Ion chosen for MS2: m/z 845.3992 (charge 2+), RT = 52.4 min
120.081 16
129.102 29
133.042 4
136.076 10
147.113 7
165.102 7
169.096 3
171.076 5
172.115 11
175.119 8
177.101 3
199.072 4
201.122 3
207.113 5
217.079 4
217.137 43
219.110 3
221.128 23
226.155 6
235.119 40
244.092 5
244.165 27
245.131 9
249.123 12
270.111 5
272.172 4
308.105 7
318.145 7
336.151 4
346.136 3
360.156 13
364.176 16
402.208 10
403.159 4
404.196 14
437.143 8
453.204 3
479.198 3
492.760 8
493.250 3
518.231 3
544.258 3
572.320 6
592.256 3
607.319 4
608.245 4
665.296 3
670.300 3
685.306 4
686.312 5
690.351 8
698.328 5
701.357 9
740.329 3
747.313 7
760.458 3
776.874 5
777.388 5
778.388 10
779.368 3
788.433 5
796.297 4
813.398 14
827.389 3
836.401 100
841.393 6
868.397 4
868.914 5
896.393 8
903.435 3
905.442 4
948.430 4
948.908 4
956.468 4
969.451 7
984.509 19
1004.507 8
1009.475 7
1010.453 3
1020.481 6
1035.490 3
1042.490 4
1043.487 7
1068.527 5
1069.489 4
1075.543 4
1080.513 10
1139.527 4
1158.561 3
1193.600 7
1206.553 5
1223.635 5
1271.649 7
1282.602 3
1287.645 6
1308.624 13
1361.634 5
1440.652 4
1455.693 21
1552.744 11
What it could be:
* HPFDLALC[Carbamidomethyl]ETSFPR: fairly confident, 90%
Modified residues: carbamidomethylation on C8; Precursor mass error: -8.4 ppm; Intensity explained: 34%; Cleavages seen: 10 of 13; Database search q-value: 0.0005; Order not shown by the fragments: C8-E9, T10-F12
Peak annotations: 836.401 -> prec-H2O^2 | 235.119 -> b2 | 1455.693 -> y12 | 120.081 -> F immonium | 364.176 -> b3-H2O | 360.156 -> int PFD | 1308.624 -> y11 | 1552.744 -> y13 | 1080.513 -> y9 | 175.119 -> y1 | 896.393 -> y7 | 1009.475 -> y8 | 1193.600 -> y10 | 776.874 -> y13^2 | 272.172 -> y2 | 607.319 -> y5 | 133.042 -> C(cam) immonium | 479.198 -> b4-H2O

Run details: Sample from Psylliodes chrysocephalus. Recorded for this sample: material: whole body, adult females (pool of 4). Proteolytic enzyme: trypsin. Spectra from Q Exactive, fragmentation method HCD.